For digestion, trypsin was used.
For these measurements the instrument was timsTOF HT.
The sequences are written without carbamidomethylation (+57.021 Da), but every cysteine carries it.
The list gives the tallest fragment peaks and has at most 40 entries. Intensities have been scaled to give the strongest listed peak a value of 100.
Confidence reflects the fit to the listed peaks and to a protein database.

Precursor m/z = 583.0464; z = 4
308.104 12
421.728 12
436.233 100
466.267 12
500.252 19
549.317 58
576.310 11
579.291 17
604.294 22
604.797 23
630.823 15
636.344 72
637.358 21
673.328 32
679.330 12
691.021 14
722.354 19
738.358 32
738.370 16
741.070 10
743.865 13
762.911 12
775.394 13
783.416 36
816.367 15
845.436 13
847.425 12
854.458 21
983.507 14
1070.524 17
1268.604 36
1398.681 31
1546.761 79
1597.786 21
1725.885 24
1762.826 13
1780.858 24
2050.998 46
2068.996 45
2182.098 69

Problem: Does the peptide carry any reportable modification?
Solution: None.

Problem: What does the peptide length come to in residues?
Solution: Residue count: 19.

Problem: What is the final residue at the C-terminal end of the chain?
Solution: Arginine, i.e. R.

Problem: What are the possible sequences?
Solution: FLEDVKNLYHSEAFSINFR, 0.99

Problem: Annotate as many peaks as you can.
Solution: 436.233 (y3) | 1546.761 (b13) | 636.344 (y5) | 2182.098 (y18) | 549.317 (y4) | 2050.998 (y17-H2O) | 2068.996 (y17) | 783.416 (y6) | 738.358 (b12^2+) | 1725.885 (y14) | 1780.858 (b15) | 604.294 (b5) | 1597.786 (y13) | 854.458 (y7) | 1070.524 (y9) | 983.507 (y8) | 1762.826 (b15-H2O) | 847.425 (b14^2+)

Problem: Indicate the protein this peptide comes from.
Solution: Alpha-1-antiproteinase (SERPINA1, P34955, Bos taurus), residues 152 to 170.

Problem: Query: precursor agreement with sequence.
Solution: The calculated m/z equals 583.0457; accordingly, the error equals +1.1 ppm.

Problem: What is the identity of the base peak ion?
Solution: The peak at m/z 436.233 is the ion y3, which here means the last 3 residues (NFR), charge 1+.